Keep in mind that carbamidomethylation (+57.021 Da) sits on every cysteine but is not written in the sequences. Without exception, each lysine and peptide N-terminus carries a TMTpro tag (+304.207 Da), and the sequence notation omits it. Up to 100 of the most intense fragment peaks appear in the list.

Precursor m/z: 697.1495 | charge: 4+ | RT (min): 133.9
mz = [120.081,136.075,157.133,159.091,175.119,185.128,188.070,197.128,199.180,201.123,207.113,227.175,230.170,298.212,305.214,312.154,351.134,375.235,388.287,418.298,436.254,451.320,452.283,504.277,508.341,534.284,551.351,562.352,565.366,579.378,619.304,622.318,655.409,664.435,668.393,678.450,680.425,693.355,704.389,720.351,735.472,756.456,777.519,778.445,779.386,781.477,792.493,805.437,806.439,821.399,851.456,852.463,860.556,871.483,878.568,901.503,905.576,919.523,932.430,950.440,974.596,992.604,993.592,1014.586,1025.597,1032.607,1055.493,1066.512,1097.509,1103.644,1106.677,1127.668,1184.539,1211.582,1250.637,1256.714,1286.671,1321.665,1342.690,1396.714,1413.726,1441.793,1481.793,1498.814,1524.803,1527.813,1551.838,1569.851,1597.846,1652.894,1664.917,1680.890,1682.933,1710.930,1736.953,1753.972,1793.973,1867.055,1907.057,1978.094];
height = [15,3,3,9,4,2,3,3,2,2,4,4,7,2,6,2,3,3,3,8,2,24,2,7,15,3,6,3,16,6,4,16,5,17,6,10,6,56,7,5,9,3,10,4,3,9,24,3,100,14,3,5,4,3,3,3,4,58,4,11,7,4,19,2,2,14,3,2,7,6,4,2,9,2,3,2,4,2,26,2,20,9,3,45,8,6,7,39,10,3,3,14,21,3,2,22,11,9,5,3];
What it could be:
1) MADAIILAIAGGQELLAQTQK with a sodium ion in place of a proton (+21.982 Da) (unlocalised), high
Species: Mus musculus
Neutral mass: 2784.569 Da
Fragment annotation: 157.133 is internal AI-CO, 185.128 is internal AI, 199.180 is internal II-CO, 227.175 is internal II, 298.212 is internal AII, 305.214 is whole tag, 436.254 is b1, 451.320 is y1, 562.352 is y2-NH3, 579.378 is y2, 622.318 is b3, 680.425 is y3, 693.355 is b4, 778.445 is a5, 806.439 is b5, 919.523 is b6, 974.596 is y6-H2O, 992.604 is y6, 1032.607 is b7, 1103.644 is b8, 1256.714 is y8, 1441.793 is y10, 1481.793 is y11-NH3, 1498.814 is y11, 1551.838 is y12-H2O, 1569.851 is y12, 1652.894 is a14, 1664.917 is y13-H2O, 1680.890 is b14, 1682.933 is y13, 1736.953 is y14-NH3, 1753.972 is y14, 1793.973 is b15, 1867.055 is y15, 1907.057 is b16, 1978.094 is b17

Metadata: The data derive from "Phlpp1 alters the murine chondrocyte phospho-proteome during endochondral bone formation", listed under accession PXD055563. The origin of the sample is Mus musculus. Sample conditions: material: chondrocytes; extract: total protein (unenriched); fraction: 02. The proteins had been digested by trypsin. The measurements were made on Orbitrap Fusion Lumos.